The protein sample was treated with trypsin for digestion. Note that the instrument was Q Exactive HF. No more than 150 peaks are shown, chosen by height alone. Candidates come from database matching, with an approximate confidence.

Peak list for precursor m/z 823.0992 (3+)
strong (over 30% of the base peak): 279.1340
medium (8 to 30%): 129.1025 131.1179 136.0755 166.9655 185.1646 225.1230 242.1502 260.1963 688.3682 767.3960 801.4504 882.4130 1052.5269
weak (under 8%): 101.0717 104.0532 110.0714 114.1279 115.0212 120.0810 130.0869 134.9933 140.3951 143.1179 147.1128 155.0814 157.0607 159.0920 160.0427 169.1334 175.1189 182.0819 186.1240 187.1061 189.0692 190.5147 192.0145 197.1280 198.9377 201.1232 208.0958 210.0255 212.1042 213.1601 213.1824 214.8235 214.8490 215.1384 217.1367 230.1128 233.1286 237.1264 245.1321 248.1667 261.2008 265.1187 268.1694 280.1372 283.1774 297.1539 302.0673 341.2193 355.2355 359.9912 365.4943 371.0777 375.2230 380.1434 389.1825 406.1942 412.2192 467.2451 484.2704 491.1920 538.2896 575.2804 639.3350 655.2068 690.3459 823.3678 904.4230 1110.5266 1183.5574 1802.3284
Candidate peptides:
* LQLEPGKEYLIMGLDGATYDLK (almost certain, 99%)
Modifications: none | Formula: C112H179N25O35S | Theoretical neutral mass: 2466.2716 Da | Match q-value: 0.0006
Peak annotations: b2 = 242.1502, internal PGKEYL = 688.3682, y7 = 767.3960, y10 = 1052.5269, y8 = 882.4130, imm. Y = 136.0755, y2 = 260.1963, y1-H2O = 129.1025, b2-NH3 = 225.1230, y1 = 147.1128, y5 = 639.3350, internal PGK = 283.1774, y3 = 375.2230, internal PGKEY = 575.2804, b3 = 355.2355, imm. M = 104.0532, y1-NH3 = 130.0869, y4 = 538.2896, internal TYD = 380.1434, y11 = 1183.5574, imm. Q = 101.0717, b4 = 484.2704, b4-NH3 = 467.2451, internal EPGK = 412.2192, internal GAT-H2O = 212.1042, internal EYL = 406.1942, internal GAT = 230.1128, y2 13C = 261.2008